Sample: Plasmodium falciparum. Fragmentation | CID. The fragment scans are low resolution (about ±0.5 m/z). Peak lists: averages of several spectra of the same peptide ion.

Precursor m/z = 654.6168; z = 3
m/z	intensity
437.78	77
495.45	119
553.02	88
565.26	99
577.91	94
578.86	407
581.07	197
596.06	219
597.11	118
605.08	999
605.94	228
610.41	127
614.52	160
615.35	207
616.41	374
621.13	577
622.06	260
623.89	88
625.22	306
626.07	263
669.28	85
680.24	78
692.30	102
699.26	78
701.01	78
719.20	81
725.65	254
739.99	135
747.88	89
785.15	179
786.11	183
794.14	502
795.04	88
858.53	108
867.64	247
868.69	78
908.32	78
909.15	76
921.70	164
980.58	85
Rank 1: DLFHDDDDDNENKIEK (0.99)
Molecular formula: C81H120N22O35 | Share of listed intensity explained: 31% | Backbone bonds with an ion: 8 of 15
Fragment assignments: [(437.78, "y7^2+"), (495.45, "y8^2+ +D"), (553.02, "y9^2+ +D"), (725.65, "y12^2+ +DDD"), (794.14, "y13^2+ +H"), (867.64, "y14^2+ +F"), (578.86, "y14^3+"), (616.41, "y15^3+ +L"), (908.32, "b15^2+"), (610.41, "y10^2+ or b5-18"), (858.53, "b7 or y14-18^2+")]